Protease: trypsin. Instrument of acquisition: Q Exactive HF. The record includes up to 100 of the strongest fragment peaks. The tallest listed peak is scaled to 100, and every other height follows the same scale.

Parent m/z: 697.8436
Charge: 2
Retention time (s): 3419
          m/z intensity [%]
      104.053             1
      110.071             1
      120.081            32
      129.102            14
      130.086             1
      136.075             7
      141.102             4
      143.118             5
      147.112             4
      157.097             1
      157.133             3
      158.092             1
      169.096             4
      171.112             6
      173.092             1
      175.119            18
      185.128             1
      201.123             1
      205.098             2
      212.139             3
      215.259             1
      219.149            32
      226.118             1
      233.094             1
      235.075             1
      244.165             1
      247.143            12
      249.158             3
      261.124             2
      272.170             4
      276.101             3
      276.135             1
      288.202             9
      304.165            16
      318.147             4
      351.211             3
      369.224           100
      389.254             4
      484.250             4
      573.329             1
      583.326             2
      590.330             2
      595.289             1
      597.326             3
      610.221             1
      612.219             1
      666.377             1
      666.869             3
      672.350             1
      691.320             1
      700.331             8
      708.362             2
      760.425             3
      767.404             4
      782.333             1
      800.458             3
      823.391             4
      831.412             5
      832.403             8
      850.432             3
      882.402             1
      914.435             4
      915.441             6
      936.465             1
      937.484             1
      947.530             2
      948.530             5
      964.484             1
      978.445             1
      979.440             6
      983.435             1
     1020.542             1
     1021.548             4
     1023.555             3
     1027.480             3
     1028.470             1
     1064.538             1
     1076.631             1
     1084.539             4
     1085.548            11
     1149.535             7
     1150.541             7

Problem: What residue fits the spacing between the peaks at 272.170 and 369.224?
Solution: The peaks are 97.054 apart, matching proline (P) with residue mass 97.053.

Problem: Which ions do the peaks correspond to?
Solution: 175.119 y1; 272.170 y2; 369.224 y3; 484.250 y4; 978.445 y8; 247.143 b2; 304.165 b3; 158.092 y1-NH3; 351.211 y3-H2O; 767.404 y7-CH4SO; 914.435 y8-CH4SO; 1084.539 y10-CH4SO; 219.149 a2; 129.102 int(VG-CO); 143.118 int(GL-CO); 157.097 int(VG); 171.112 int(GL); 235.075 int(M[Oxidation]S); 261.124 int(LM[Oxidation]); 318.147 int(GLM[Oxidation]); 104.053 imm(M); 120.081 imm(F)

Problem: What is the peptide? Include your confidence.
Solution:
- FVGLM[Oxidation]SM[Oxidation]IDPPR - 0.99